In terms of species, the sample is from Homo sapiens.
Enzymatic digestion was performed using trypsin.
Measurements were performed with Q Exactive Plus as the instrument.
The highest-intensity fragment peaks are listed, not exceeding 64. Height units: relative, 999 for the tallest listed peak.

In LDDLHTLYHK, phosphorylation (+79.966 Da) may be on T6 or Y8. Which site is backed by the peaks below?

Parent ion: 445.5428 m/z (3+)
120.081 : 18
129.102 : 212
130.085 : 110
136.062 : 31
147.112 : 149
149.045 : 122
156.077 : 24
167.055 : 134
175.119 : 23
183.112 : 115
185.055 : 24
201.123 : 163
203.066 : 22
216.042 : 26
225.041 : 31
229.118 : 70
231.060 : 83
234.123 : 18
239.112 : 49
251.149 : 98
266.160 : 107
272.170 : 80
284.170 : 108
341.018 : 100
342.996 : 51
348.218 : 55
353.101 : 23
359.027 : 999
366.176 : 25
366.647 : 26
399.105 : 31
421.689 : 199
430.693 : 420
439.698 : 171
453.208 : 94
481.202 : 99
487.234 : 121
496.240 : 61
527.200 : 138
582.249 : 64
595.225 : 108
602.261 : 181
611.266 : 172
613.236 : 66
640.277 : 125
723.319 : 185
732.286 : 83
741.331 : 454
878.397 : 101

Localized to Y8: LDDLHTLY[Phospho]HK. Fits Y8, not T6: y3 at 527.200 and y4 at 640.277.

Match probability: 99%
Fragment ions: y1 147.112, y2 284.170, y3 527.200, y4 640.277, y5 741.331, y6 878.397, y6++ 439.698, y7++ 496.240, y9++ 611.266, b2 229.118, y1-H2O 129.102, y1-NH3 130.085, y2-H2O 266.160, y5-H2O 723.319, y6-H2O++ 430.693, y7-H2O++ 487.234, y9-H2O++ 602.261, a2 201.123, int. DD-CO 203.066, int. DD 231.060, int. HT 239.112, int. LH 251.149, int. DLH 366.176, int. DDLH 481.202, int. HTLY[Phospho] 595.225, immonium Y(ph) 216.042